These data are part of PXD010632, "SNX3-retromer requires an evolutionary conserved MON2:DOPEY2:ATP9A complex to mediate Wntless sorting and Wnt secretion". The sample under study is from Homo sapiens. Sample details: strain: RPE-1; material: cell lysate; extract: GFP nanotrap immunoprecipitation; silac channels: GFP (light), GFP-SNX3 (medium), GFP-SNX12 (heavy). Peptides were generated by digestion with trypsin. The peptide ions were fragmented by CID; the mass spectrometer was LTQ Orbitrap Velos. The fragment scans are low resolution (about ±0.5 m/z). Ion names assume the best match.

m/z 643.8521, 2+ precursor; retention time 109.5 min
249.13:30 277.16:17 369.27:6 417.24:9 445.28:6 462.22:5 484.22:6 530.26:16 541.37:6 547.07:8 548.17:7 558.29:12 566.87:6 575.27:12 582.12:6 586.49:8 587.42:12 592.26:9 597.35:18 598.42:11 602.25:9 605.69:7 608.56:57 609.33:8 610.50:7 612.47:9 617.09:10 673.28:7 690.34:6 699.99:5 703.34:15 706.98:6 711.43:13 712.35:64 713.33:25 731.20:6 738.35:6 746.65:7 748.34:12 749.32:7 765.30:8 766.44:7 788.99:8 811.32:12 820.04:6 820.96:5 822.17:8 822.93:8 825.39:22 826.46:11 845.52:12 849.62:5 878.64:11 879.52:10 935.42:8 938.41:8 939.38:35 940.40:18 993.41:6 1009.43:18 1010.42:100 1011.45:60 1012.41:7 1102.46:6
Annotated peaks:
369.27,y3
484.22,y4
597.35,y5
712.35,y6
825.39,y7
939.38,y8
1010.42,y9
587.42,y10++
277.16,b2
462.22,b4
575.27,b5
690.34,b6
993.41,y9-NH3
445.28,b4-NH3
558.29,b5-NH3
673.28,b6-NH3
249.13,a2
713.33,y6 13C
826.46,y7 13C
940.40,y8 13C
1011.45,y9 13C
Rank 1: LYANLDLDFAK[Label:2H(4)] (prob. 99%)
PTMs: a SILAC label on K11
Molecular formula: C60H87[2H]4N13O18
Mass error: +3.1 ppm
Matched intensity: 53%
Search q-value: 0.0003
Species: Homo sapiens
Neutral mass: 1285.690 Da
Order not fixed by the main ion series: F9-K11